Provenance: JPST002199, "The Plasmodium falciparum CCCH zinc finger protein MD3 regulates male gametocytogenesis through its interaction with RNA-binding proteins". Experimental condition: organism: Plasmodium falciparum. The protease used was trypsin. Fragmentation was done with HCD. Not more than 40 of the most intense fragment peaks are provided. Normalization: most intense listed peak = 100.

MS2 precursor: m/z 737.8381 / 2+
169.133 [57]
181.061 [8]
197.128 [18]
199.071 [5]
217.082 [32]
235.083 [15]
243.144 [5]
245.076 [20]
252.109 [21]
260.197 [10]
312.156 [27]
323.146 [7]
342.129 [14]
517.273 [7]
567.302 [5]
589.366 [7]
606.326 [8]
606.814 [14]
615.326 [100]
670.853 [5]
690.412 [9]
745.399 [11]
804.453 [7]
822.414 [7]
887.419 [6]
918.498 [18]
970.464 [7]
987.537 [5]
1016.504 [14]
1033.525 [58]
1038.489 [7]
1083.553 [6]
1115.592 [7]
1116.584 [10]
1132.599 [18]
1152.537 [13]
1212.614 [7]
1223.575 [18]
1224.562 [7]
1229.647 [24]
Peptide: NHANSEYEQNIR - probable
PTMs: none
Mass error: +1.3 ppm
Share of listed intensity explained: 14%
Bonds covered: 4 of 11
Order not shown by the fragments: N1-H2, S5-E6, Y7-R12
Assigned peaks:
235.083  b2-NH3
252.109  b2
323.146  b3
822.414  y6
1038.489  y8
1152.537  y9
1223.575  y10
Looks chimeric with: DEPVDNNTSNKLK, charge 2, m/z 737.36; its peaks: b2 245.076, y2 260.197, b3 342.129, y5 589.366, y6 690.412, y8 918.498, y9 1033.525, y10 1132.599, y11 1229.647